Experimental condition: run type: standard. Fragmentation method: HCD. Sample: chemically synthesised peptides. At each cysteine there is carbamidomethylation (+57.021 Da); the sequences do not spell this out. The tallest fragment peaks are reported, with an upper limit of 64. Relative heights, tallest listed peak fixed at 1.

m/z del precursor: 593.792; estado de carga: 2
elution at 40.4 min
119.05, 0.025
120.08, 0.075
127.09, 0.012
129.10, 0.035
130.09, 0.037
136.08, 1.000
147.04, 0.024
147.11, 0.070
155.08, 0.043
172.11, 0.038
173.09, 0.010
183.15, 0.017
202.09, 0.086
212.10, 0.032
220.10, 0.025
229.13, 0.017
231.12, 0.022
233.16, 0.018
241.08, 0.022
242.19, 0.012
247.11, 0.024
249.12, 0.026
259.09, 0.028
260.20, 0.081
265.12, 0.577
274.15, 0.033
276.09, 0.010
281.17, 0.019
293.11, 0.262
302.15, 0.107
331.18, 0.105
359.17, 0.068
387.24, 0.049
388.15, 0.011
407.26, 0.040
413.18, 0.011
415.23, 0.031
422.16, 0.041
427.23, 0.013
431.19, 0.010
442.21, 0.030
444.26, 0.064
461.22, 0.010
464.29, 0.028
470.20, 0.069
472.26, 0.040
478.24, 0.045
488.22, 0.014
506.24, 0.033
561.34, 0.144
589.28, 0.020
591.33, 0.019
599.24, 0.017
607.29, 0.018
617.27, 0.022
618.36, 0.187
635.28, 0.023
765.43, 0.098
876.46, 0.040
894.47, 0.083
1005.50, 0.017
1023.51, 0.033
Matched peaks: 120.08 (immonium F) | 127.09 (GP-CO internal) | 129.10 (y(1)-H2O) | 130.09 (y(1)-NH3) | 136.08 (immonium Y) | 147.11 (y(1)) | 155.08 (GP internal) | 212.10 (GPG internal) | 241.08 (EE-H2O internal) | 242.19 (y(2)-H2O) | 259.09 (EE internal) | 260.20 (y(2)) | 265.12 (a(2)) | 281.17 (y(5)^2+) | 293.11 (b(2)) | 302.15 (FGP internal) | 359.17 (FGPG internal) | 407.26 (y(3)) | 415.23 (PGFI internal) | 422.16 (b(3)) | 431.19 (EFGP internal) | 464.29 (y(4)) | 561.34 (y(5)) | 618.36 (y(6)) | 765.43 (y(7)) | 876.46 (y(8)-H2O) | 894.47 (y(8)) | 1005.50 (y(9)-H2O) | 1023.51 (y(9))
Putative peptide: YEEFGPGFIK
P(correct): 99%
Not ruled out: none close
Intensity explained: 77%
Bond coverage: 9 of 9
Precursor neutral mass: 1185.569 Da
Order not shown by the fragments: none